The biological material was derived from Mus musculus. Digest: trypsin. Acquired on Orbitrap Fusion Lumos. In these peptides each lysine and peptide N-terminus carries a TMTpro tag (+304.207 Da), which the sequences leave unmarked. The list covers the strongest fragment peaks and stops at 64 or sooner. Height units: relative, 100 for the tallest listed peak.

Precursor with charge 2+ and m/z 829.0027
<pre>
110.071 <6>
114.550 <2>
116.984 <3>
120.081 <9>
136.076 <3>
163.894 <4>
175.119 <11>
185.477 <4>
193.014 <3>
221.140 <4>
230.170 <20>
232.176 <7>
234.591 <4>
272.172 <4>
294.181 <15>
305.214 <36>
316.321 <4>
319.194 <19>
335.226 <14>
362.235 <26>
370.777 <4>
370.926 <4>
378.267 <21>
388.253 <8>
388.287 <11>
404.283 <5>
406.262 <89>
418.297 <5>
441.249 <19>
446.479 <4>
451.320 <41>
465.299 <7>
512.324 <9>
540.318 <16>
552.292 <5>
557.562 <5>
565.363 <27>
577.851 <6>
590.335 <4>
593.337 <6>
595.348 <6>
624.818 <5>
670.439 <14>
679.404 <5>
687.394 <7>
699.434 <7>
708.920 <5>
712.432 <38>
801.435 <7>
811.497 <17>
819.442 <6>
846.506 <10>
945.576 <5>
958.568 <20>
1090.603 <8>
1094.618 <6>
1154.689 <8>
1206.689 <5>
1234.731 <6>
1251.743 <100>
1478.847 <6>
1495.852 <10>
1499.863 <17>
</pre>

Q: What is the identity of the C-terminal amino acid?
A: K, lysine.

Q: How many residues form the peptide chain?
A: Residue count: 9.

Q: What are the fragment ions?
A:
451.320: y1 +K
565.363: y2 +N
712.432: y3 +F
811.497: y4 +V
958.568: y5 +F
1154.689: y7 +PV
577.851: y7++
1251.743: y8 +P
406.262: b1 +T
699.434: b4 +PPV
846.506: b5 +F
945.576: b6 +V
1206.689: b8 +FN
378.267: a1
294.181: int. PPV
441.249: int. PPVF
540.318: int. PPVFV
590.335: int. PVFVF
120.081: Imm-F
305.214: tag ion

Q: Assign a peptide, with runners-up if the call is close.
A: TPPVFVFNK - very strong

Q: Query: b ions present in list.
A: b1, b4, b5, b6 and b8.

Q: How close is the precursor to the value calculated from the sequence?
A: m/z calculated: 829.0021. Resulting error: +0.7 ppm.